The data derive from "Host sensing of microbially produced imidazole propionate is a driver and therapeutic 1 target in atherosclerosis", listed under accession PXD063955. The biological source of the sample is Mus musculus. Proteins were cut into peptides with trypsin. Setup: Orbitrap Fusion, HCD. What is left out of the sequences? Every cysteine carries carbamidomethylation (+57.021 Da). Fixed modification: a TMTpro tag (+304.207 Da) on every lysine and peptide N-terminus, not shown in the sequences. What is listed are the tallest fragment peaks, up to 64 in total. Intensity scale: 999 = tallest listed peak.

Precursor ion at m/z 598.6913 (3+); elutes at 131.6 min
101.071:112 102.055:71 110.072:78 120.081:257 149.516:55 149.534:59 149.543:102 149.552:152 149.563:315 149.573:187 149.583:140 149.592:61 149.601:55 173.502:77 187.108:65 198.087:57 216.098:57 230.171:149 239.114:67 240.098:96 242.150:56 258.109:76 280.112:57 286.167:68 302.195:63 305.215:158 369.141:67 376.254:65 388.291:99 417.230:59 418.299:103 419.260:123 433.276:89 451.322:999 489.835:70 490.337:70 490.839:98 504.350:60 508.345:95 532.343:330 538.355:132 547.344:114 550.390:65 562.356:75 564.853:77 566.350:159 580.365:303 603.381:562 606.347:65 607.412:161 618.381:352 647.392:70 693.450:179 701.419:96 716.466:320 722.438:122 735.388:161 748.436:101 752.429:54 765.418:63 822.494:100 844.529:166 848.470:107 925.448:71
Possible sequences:
1. NIAIQQELEK - 99%
Mods: only the fixed ones; Precursor error: -1.3 ppm; Explained intensity: 41%; Cleavages seen: 9 of 9; Taxon: Mus musculus; Stretches of unproven order: none
Assigned peaks: y1 at 451.32, y2 at 580.37, y3 at 693.45, y4 at 822.49, b1 at 419.26, b2 at 532.34, b3 at 603.38, b4 at 716.47, b5 at 844.53, y2-H2O at 562.36, a2 at 504.35, Imm-Q at 101.07, Imm-E at 102.06, intact tag at 305.22
Likely also present: LEAM[+15.9949]CFDGVK [z=3] - b2 at 547.34, y2 at 550.39, y3 at 607.41, b3 at 618.38, y4 at 722.44, b4 at 765.42, b5 at 925.45